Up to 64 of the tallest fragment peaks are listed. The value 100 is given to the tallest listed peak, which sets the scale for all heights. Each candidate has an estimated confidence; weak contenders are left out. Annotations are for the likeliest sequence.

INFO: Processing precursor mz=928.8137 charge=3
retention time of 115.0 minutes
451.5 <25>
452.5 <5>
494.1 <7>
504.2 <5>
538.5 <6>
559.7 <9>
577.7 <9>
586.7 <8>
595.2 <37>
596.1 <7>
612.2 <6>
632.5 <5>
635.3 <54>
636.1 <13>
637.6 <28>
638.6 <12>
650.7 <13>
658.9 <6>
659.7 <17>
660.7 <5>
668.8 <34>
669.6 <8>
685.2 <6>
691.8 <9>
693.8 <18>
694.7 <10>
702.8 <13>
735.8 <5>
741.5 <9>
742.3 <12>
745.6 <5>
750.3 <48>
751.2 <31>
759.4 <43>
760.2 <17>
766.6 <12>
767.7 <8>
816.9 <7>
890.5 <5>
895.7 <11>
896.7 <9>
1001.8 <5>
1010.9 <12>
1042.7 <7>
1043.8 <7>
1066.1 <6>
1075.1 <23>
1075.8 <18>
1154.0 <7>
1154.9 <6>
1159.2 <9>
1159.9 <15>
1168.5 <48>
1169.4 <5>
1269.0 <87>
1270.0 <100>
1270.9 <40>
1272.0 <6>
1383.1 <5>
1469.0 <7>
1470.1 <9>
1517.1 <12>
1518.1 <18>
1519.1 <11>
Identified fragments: 1269.0: y7, 635.3: y7++, 750.3: b10-H2O++, 759.4: b10++, 637.6: y2, 451.5: y1, 693.8: b9-H2O++, 702.8: b9++, 638.6: y2 isotope, 1517.1: b10, 766.6: y3, 895.7: y4, 577.7: b7++, 691.8: y8++, 586.7: y6++, 1042.7: y5, 816.9: y10++, 1469.0: y9, 658.9: b8++, 452.5: y1 isotope, 504.2: b6++
Hits:
1. NK[TMTpro]QEMAFYSLPEFEEWK[TMTpro] - confident
PTMs: a TMTpro tag on K2 and a TMTpro tag on K17
Chemical formula: C117[13C]14H192N24[15N]4O36S
Precursor error: +2.4 ppm
Share of listed intensity explained: 40%
Bond coverage: 11 of 16
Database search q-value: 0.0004
Protein's organism: Homo sapiens
Order not fixed by the main ion series: N1-A6

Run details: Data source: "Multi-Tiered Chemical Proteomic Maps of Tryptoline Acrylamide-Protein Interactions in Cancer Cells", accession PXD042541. Material from Homo sapiens was analysed. The sample: strain: Ramos; material: cells. Protease: trypsin. Method used for fragmentation: CID. Fragment tolerance: 0.5 m/z.